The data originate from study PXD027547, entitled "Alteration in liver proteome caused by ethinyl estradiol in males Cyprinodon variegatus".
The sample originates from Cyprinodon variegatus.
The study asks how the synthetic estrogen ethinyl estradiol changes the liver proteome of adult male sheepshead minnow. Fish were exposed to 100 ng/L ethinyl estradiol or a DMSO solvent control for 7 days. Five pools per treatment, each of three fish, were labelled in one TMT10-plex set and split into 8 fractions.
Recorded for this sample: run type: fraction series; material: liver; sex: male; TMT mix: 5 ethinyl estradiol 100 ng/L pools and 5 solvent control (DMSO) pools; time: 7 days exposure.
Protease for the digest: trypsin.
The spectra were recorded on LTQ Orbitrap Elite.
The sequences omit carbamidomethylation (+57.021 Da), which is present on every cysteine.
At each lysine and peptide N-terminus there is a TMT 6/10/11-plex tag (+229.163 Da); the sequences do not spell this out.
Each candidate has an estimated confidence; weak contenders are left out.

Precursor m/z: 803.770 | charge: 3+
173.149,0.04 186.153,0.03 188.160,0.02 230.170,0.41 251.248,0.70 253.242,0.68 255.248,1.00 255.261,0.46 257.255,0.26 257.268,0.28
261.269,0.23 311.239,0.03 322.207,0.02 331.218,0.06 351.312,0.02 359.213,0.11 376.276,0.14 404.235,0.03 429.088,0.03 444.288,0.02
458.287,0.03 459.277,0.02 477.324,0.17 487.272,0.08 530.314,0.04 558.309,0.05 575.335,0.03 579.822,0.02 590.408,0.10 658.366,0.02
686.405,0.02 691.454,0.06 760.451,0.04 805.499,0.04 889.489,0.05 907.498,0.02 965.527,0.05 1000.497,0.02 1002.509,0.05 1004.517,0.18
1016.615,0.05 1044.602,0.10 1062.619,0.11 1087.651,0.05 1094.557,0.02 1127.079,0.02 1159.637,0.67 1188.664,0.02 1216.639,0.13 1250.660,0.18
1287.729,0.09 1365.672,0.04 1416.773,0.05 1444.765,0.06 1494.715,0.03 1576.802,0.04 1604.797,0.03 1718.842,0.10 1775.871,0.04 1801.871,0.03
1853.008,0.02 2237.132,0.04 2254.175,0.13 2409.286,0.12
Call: EQAKEN(+0.98)GVECNTLTK, probability 99%
Modifications: deamidation on N6 | Theoretical neutral mass: 2408.2826 Da | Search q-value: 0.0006 | Protein match: Solute carrier organic anion transporter family member (A0A3Q2DKZ7) | Protein positions: 654-668 | Organism: Cyprinodon variegatus
Peak annotations:
* 1159.637 = b6
* 230.170 = whole tag
* 1250.660 = y9
* 477.324 = y2
* 376.276 = y1
* 2409.286 = prec
* 359.213 = b1
* 1718.842 = b11
* 590.408 = y3
* 1044.602 = b5
* 487.272 = b2
* 331.218 = a1
* 691.454 = y4
* 1444.765 = b9
* 1416.773 = a9
* 965.527 = y6
* 1016.615 = a5
* 558.309 = b3
* 805.499 = y5
* 530.314 = a3
* 1576.802 = a10
* 1365.672 = y10
* 1494.715 = y11
* 1604.797 = b10
* 458.287 = b4^2
* 1801.871 = b12-18
* 459.277 = a2
* 1094.557 = y7
* 658.366 = b8^2
* 686.405 = int. QAKE